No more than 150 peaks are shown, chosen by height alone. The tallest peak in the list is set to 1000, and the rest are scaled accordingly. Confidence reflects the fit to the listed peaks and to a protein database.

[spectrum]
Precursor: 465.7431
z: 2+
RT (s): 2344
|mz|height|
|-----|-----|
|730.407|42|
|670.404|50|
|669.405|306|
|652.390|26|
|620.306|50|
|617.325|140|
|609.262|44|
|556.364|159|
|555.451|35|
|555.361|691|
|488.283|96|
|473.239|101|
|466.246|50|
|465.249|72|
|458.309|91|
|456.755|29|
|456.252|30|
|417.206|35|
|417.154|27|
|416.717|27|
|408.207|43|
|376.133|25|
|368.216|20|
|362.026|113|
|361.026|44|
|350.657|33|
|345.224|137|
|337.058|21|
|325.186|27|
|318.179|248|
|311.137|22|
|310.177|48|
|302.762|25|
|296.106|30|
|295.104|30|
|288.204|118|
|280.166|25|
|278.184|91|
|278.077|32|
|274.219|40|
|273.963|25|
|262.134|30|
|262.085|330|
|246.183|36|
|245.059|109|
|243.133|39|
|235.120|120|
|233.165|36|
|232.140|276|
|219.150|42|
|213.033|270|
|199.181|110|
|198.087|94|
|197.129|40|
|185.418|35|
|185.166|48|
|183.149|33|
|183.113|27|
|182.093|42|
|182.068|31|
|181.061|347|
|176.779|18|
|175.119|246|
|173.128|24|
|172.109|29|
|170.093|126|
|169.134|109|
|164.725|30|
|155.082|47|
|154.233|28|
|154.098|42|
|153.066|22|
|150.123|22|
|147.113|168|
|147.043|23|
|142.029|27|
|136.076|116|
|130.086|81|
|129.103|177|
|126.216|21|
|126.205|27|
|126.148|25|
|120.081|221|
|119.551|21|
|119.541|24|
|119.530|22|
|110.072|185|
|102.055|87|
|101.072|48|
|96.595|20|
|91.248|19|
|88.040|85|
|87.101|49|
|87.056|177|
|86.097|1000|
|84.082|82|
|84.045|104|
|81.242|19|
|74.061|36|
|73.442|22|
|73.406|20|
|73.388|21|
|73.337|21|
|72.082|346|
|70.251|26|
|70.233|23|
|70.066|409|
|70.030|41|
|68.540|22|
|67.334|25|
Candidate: NM[+15.9949]NPLLGR
Chance of being right: 99%
Could also be: none
Mods: oxidation on M2 | Elemental formula: C38H67N13O12S | Theoretical neutral mass: 929.4753 Da | Error: -3.9 ppm | Bonds covered: 6 of 7 | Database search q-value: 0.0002 | From protein: Sideroflexin-1-3 (Sfxn1-3, Q9VN13) | Protein positions: 170-177 | Precursor neutral mass: 929.472 Da
Peaks accounted for:
  70.066 immonium P
  86.097 immonium L/I
  87.056 a1
  87.101 immonium L/I 13C
  175.119 y1
  198.087 b2-CH4SO
  232.140 y2
  245.059 b2-NH3
  262.085 b2
  278.184 y5 2+
  325.186 internal NPL
  345.224 y3
  376.133 b3
  458.309 y4
  555.361 y5
  556.364 y5 13C
  669.405 y6
  670.404 y6 13C

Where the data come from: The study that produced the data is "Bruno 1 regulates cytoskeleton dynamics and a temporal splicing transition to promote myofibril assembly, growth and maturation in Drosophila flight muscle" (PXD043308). Taxon: Drosophila melanogaster. Digestion of the proteins employed trypsin. Precursors were fragmented using HCD; instrument: Q Exactive HF.